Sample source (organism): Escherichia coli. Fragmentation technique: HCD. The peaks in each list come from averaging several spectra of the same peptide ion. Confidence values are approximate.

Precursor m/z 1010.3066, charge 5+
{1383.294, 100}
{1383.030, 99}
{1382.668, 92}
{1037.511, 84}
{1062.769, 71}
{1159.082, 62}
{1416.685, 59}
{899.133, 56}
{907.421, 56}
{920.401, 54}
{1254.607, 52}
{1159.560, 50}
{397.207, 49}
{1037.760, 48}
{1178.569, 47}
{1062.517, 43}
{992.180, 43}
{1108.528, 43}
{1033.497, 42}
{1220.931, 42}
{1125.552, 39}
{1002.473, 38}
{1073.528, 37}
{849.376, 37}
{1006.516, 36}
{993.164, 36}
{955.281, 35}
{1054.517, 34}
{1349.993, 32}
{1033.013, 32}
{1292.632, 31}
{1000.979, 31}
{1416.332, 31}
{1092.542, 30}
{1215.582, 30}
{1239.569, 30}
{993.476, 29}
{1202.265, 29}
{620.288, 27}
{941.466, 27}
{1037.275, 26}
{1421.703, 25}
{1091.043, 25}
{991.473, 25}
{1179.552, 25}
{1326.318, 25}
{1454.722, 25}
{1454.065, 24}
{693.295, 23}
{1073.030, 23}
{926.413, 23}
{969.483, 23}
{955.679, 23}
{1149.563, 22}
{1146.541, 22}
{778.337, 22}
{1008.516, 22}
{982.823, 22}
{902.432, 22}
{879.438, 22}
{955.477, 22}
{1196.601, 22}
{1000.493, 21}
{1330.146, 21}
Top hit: FEPEAVIDVATLTGAC(cam)VIALGHHITGLMAN(deam)HNPLAHELIAASEQSGDR (prob. 0.50); FEPEAVIDVATLTGAC(cam)VIALGHHITGLMANHN(deam)PLAHELIAASEQSGDR (prob. 0.40)
From protein: Cytosol aminopeptidase (pepA, P68767); Protein's organism: Escherichia coli
What each peak is for the first candidate:
{1383.294, 100} unassigned
{1383.030, 99} y40(3+)
{1382.668, 92} unassigned
{1037.511, 84} unassigned
{1062.769, 71} unassigned
{1159.082, 62} unassigned
{1416.685, 59} unassigned
{899.133, 56} unassigned
{907.421, 56} unassigned
{920.401, 54} y9
{1254.607, 52} unassigned
{1159.560, 50} unassigned
{397.207, 49} int(PEAV)
{1037.760, 48} unassigned
{1178.569, 47} y33(3+)
{1062.517, 43} unassigned
{992.180, 43} unassigned
{1108.528, 43} unassigned
{1033.497, 42} y10
{1220.931, 42} unassigned
{1125.552, 39} unassigned
{1002.473, 38} unassigned
{1073.528, 37} unassigned
{849.376, 37} y8
{1006.516, 36} unassigned
{993.164, 36} y28(3+)
{955.281, 35} unassigned
{1054.517, 34} y30(3+)
{1349.993, 32} y39(3+)
{1033.013, 32} unassigned
{1292.632, 31} y37(3+)
{1000.979, 31} unassigned
{1416.332, 31} unassigned
{1092.542, 30} unassigned
{1215.582, 30} unassigned
{1239.569, 30} unassigned
{993.476, 29} unassigned
{1202.265, 29} y34(3+)
{620.288, 27} unassigned
{941.466, 27} unassigned
{1037.275, 26} unassigned
{1421.703, 25} unassigned
{1091.043, 25} unassigned
{991.473, 25} unassigned
{1179.552, 25} y22-NH3(2+)
{1326.318, 25} y38(3+)
{1454.722, 25} unassigned
{1454.065, 24} unassigned
{693.295, 23} unassigned
{1073.030, 23} unassigned
{926.413, 23} unassigned
{969.483, 23} unassigned
{955.679, 23} unassigned
{1149.563, 22} unassigned
{1146.541, 22} y11
{778.337, 22} y7
{1008.516, 22} unassigned
{982.823, 22} unassigned
{902.432, 22} unassigned
{879.438, 22} unassigned
{955.477, 22} unassigned
{1196.601, 22} unassigned
{1000.493, 21} b9
{1330.146, 21} unassigned